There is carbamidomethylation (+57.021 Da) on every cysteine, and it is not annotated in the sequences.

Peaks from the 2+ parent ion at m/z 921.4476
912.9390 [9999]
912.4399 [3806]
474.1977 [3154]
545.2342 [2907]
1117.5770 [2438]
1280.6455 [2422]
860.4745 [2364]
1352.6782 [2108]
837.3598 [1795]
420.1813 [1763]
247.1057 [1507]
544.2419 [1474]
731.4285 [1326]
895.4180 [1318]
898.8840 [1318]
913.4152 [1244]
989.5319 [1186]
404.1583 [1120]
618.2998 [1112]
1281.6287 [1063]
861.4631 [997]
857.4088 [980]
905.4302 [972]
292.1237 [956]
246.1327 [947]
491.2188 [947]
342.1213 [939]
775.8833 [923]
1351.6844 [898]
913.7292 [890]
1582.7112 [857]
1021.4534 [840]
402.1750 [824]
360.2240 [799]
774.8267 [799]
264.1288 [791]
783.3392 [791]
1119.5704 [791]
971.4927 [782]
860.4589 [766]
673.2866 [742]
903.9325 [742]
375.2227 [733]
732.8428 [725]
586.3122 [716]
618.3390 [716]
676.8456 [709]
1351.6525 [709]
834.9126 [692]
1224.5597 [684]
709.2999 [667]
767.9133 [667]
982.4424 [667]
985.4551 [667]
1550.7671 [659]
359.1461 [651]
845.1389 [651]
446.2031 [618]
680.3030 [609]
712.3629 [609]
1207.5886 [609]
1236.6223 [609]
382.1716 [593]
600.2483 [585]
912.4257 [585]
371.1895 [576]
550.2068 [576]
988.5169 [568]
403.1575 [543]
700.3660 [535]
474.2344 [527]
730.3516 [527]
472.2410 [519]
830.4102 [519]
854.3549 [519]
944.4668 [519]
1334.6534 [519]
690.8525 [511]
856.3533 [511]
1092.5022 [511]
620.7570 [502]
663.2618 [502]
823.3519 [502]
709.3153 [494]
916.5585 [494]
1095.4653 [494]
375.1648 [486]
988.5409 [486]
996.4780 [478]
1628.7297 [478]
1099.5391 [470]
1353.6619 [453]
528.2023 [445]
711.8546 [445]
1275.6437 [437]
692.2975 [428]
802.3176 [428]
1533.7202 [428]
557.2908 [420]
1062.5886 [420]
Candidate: QYQAAYEQELKDDLK (99%)
PTMs: none | Chemical formula: C81H124N20O29 | Precursor mass error: -2.0 ppm | Explained intensity: 49% | Bonds covered: 12 of 14 | From protein: Annexin A3 (Anxa3, O35639) | Location: 59-73 | Neutral mass: 1840.881 Da
Peaks accounted for:
b2 292.1237
internal QEL 371.1895
y3 375.2227
b3-H2O 402.1750
b3-NH3 403.1575
b3 420.1813
y4-H2O 472.2410
b4-NH3 474.1977
b4 491.2188
b5-H2O 544.2419
b5-NH3 545.2342
y5 618.3390
y12 2+ 711.8546
y12 2+ M+1 712.3629
y6 731.4285
y13 2+ 775.8833
b13-NH3 2+ 783.3392
b7 854.3549
y14 2+ 857.4088
y7 860.4745
parent-H2O 2+ 912.4399
parent-NH3 2+ 912.9390
y8-NH3 971.4927
b8 982.4424
y8 988.5409
y9 1117.5770
b10 1224.5597
y10 1280.6455
b11-H2O 1334.6534
y11 1351.6844
y13-NH3 1533.7202
y13 1550.7671
b13 1582.7112

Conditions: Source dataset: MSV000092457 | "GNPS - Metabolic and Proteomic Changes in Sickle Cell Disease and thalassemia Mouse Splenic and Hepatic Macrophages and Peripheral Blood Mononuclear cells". The origin of the sample is Mus musculus. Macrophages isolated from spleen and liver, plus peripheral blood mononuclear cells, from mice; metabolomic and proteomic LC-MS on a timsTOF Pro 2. Digestion of the proteins employed trypsin. Spectra were acquired on timsTOF Pro 2.